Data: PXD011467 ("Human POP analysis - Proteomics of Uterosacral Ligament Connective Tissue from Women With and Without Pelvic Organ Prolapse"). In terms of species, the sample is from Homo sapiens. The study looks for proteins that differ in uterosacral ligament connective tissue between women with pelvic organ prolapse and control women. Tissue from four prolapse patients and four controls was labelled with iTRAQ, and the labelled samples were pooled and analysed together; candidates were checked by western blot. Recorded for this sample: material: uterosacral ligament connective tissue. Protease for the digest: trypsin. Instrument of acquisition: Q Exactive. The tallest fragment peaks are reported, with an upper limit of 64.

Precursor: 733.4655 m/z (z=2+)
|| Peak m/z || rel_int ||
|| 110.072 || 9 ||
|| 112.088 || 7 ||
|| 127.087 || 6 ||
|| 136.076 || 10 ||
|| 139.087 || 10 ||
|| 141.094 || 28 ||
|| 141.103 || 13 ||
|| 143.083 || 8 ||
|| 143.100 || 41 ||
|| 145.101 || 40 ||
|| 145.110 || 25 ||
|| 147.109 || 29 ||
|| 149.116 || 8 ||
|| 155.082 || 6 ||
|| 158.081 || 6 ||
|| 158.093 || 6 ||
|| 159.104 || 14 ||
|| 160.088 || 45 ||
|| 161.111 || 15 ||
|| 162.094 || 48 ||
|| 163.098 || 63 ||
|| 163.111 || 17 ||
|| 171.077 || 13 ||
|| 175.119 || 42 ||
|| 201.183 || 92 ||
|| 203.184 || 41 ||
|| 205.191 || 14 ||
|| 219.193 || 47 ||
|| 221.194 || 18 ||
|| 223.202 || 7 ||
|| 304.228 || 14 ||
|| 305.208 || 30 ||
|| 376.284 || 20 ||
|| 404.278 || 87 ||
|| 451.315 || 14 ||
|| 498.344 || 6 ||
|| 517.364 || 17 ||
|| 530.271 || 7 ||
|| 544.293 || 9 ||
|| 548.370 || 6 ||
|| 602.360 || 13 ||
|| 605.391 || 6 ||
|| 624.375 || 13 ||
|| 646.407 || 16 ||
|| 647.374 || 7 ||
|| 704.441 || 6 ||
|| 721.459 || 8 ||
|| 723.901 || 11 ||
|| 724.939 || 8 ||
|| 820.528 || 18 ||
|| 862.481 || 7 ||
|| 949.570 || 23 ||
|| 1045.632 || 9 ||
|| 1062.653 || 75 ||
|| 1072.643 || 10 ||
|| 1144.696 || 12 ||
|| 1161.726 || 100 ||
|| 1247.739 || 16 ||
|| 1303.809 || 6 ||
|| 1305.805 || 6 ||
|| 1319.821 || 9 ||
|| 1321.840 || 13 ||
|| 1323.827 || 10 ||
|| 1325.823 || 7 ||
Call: [iTRAQ8plex]-VIENVK[iTRAQ8plex]R
Chance of being right: 0.85
Alternative assignments: another sequence or form, probability 0.15
Mods: an iTRAQ 8-plex tag on the N-terminus and an iTRAQ 8-plex tag on K6; Formula: C51[13C]14H116N18[15N]2O17; Calculated mass: 1464.9238 Da; Precursor error: -5.0 ppm; Intensity explained: 24%; Bond coverage: 4 of 6; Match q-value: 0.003; Protein match: Zinc finger SWIM domain-containing protein 8 (ZSWIM8, A7E2V4); Position in protein: 455-461; Taxon: Homo sapiens; Neutral mass: 1464.916 Da; Order taken from the database: N4-K6
Peak assignments:
m/z 112.088: imm. R-NH3
m/z 158.093: y(1)-NH3
m/z 175.119: y(1)
m/z 376.284: a(1)
m/z 404.278: b(1)
m/z 517.364: b(2)
m/z 646.407: b(3)
m/z 820.528: y(4)
m/z 949.570: y(5)
m/z 1045.632: y(6)-NH3
m/z 1062.653: y(6)